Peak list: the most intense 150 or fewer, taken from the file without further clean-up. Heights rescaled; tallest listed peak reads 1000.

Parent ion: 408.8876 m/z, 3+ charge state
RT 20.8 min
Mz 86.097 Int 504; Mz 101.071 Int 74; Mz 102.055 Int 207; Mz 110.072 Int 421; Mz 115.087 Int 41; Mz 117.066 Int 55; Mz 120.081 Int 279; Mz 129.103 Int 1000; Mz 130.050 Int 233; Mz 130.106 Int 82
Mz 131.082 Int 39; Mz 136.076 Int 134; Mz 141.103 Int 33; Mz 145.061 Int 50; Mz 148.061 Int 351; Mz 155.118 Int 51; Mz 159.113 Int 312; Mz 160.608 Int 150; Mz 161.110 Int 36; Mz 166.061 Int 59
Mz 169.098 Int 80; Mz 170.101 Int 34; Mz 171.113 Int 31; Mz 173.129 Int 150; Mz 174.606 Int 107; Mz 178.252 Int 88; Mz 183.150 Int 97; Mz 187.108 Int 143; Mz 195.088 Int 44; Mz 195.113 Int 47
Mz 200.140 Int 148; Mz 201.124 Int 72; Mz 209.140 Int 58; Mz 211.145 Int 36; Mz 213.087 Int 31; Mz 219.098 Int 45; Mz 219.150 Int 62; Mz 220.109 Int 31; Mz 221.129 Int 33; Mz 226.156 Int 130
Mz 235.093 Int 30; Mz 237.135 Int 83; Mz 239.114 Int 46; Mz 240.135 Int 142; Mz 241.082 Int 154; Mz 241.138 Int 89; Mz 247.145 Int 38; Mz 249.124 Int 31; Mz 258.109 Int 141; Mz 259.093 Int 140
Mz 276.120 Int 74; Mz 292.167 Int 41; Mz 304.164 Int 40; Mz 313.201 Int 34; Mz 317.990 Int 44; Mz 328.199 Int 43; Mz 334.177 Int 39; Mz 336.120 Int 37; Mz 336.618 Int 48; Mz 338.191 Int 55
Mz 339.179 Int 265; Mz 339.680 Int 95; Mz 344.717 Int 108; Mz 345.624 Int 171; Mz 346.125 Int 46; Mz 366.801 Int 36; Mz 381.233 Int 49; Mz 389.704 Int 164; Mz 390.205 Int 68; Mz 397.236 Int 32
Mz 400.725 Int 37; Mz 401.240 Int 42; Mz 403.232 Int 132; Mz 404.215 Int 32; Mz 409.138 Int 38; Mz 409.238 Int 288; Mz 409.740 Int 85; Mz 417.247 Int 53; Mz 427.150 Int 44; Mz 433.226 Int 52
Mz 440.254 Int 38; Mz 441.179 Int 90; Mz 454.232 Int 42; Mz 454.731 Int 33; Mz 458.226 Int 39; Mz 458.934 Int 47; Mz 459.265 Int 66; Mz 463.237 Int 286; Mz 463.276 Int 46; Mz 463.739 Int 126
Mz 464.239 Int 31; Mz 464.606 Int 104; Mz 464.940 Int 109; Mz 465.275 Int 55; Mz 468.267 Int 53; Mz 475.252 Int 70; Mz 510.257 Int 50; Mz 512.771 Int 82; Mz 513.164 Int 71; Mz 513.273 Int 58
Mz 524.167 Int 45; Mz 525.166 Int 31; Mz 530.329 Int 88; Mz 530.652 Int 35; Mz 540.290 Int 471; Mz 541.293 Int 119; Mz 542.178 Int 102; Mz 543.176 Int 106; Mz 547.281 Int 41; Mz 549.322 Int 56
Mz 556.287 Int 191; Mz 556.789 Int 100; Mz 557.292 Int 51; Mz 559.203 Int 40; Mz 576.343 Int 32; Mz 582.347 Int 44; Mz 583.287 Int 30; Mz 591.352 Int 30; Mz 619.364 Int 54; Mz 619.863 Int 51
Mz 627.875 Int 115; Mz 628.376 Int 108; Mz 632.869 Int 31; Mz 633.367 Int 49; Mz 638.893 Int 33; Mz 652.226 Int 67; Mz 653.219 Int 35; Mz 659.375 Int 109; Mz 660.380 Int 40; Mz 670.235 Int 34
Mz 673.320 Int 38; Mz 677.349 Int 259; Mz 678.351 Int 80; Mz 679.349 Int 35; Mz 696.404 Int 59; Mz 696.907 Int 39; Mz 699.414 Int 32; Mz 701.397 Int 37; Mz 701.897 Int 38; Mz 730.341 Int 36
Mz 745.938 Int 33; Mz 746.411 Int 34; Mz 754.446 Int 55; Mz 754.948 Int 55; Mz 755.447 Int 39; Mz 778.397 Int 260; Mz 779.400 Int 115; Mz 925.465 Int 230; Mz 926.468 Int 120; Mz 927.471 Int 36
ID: LSVFTHHRVE
Match confidence: 0.99
Mods: none
Molecular formula: C55H85N17O15
Share of listed intensity explained: 40%
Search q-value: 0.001
Source protein: Multiple myeloma tumor-associated protein 2 (MMTAG2, Q9BU76)
Position in protein: 145-154
Taxon: Homo sapiens
Observed mass: 1223.641 Da
Termini: one end was not made by the enzyme
Fragment annotation: 86.097: imm L/I; 102.055: imm E; 110.072: imm H; 120.081: imm F; 130.050: y1-H2O; 148.061: y1; 173.129: a2; 201.124: b2; 334.177: internal-SVF; 339.179: y5^2; 339.680: y5^2+i; 389.704: y6^2; 390.205: y6^2+i; 403.232: y3; 454.232: y7-H2O^2; 454.731: y7-H2O^2+i; 463.237: y7^2; 463.739: y7^2+i; 464.239: y7^2+2i; 512.771: y8^2; 513.273: y8^2+i; 540.290: y4; 541.293: y4+i; 547.281: y9-H2O^2; 556.287: y9^2; 556.789: y9^2+i; 557.292: y9^2+2i; 677.349: y5; 678.351: y5+i; 679.349: y5+2i; 778.397: y6; 779.400: y6+i; 925.465: y7; 926.468: y7+i; 927.471: y7+2i

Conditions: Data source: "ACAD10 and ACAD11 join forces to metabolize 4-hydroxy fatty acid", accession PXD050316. The analysed material came from Homo sapiens. Sample details: material: cell lysate affinity pull-down; extract: anti-HA pull-down. Proteins were proteolysed with Glu-C. The fragmentation method was HCD, and the measurements were made on Orbitrap Fusion Lumos.